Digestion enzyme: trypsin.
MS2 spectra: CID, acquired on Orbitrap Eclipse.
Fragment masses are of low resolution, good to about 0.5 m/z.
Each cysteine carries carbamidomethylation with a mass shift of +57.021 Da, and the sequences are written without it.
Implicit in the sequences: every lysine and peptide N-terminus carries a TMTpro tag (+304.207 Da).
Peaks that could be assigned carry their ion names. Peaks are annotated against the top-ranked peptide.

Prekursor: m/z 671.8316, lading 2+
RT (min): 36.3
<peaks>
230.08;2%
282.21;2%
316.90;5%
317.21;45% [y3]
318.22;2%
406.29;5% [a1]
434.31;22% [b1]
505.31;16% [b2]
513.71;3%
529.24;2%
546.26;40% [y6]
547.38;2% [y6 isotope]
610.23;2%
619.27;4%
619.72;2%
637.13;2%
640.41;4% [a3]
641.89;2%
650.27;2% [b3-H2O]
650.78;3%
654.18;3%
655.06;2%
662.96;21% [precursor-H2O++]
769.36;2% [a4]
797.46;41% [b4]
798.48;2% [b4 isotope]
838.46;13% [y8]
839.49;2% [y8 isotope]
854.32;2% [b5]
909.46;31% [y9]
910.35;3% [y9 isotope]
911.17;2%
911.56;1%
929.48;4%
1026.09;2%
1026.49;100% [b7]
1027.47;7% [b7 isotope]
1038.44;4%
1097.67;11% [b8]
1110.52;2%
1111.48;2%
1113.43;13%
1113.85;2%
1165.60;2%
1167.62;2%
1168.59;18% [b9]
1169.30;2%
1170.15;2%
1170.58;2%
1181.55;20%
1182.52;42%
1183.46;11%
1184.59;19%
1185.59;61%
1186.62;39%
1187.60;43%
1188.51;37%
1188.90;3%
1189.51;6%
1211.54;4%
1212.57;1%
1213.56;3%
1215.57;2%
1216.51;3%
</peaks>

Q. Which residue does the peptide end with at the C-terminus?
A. Arginine (R).

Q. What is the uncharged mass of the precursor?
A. By the relation M = (m/z − 1.00728) × 2, M is 1341.649 Da.

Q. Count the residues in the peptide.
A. The peptide is 10 residues long.

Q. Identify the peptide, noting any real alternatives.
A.
* EAYEGGDAAR - 0.99